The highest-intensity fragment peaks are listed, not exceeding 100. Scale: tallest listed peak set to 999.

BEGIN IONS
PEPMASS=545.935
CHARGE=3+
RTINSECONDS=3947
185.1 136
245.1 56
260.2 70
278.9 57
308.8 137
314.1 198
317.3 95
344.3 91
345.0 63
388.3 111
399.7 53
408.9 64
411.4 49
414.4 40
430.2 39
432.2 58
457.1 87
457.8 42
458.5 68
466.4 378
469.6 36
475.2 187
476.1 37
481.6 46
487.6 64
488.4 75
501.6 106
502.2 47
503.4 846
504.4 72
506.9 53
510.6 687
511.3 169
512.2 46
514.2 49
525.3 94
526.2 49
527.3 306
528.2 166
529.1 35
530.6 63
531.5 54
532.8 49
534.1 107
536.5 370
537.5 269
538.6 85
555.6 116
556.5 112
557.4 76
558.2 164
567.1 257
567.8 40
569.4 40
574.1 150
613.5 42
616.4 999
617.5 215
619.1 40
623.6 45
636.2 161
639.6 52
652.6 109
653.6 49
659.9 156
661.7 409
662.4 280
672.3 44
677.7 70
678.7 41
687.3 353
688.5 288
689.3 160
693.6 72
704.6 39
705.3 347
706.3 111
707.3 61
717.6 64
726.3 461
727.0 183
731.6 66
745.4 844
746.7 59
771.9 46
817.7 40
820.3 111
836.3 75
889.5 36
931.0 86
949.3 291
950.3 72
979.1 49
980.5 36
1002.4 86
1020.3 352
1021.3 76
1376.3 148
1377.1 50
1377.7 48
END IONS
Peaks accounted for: 260.2 y2; 317.3 y3; 388.3 y4; 503.4 y5; 616.4 y6; 308.8 y6(2+); 687.3 y7; 344.3 y7(2+); 408.9 y8(2+); 466.4 y9(2+); 661.7 y12(2+); 726.3 y13(2+); 185.1 b2; 314.1 b3; 705.3 b6; 820.3 b7; 949.3 b8; 475.2 b8(2+); 1020.3 b9; 510.6 b9(2+); 567.1 b10(2+); 745.4 b14(2+); 1002.4 b9-18; 501.6 b9-18(2+); 558.2 b10-18(2+); 504.4 y5 iso1; 617.5 y6 iso1; 706.3 b6 iso1; 950.3 b8 iso1; 1021.3 b9 iso1
Matches:
1) ALEPYMDEALDAGIK (prob. 0.99)
Molecular formula: C72H114N16O25S
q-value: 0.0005
Protein match: Putative aldouronate transport system substrate-binding protein (SAMN02745229_03502, A0A1M6DBY3)
Protein positions: 220-234
Neutral mass: 1634.783 Da

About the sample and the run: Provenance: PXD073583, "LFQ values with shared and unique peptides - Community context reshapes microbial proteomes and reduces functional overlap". Synthetic consortia of gut-derived bacteria were grown as single cultures, pairwise cultures and four-member communities in YCFA medium with wheat straw fiber or fructose as the carbon source. Proteomes of cell pellets and supernatants were profiled to test how community partners, versus carbon source, shape each species' protein abundance and functional overlap. Cell pellets sonicated, proteins separated by SDS-PAGE with in-gel digestion, or S-Trap plus basic pH reversed-phase fractionation for pairwise pellets; supernatants enriched with StrataClean beads then gel. C18 nanoLC, CID data-dependent MS/MS on LTQ Orbitrap, Velos Pro or Elite. Conditions of this sample: medium: YCFA medium. Protease used: trypsin. The peptide ions were fragmented by CID. Fragment tolerance: 0.5 m/z.